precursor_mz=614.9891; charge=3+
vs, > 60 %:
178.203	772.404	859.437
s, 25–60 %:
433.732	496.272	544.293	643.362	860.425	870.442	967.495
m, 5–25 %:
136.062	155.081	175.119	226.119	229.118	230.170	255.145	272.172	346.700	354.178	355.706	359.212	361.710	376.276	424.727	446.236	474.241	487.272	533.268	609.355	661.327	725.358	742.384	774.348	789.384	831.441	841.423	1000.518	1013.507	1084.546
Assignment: (+229.16)-EHITSSVAQQSSSPR
Confidence: 0.99
Modified residues: a TMT 6/10/11-plex tag on the N-terminus; Monoisotopic mass: 1841.9434 Da; Matched intensity: 32%; Cleavages seen: 11 of 14; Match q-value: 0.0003; Source protein: Sodium-dependent phosphate transport protein 3 (Slc17a2, Q5SZA1); Protein positions: 247-261; Species: Mus musculus; Precursor neutral mass: 1841.945 Da
Peak identities:
ion	m/z
b2	496.272
b6-H2O++	433.732
y8	860.425
b4++	355.706
y5	533.268
y6	661.327
tag ion	230.170
y2-NH3	255.145
y7	789.384
y4	446.236
y2	272.172
b1	359.212
b4-H2O++	346.700
b3	609.355
y1	175.119

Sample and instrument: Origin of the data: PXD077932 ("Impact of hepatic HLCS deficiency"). The sample was obtained from Mus musculus. The sample: run type: fraction series; material: liver; genotype: Hlcs floxed; time: 24 h fasted; tmt mix: eGFP-injected control and iCre-injected Hlcs liver knockout; fraction: 17. Enzymatic digestion was performed using trypsin. Fragmentation by HCD; spectra measured on Orbitrap Fusion Lumos.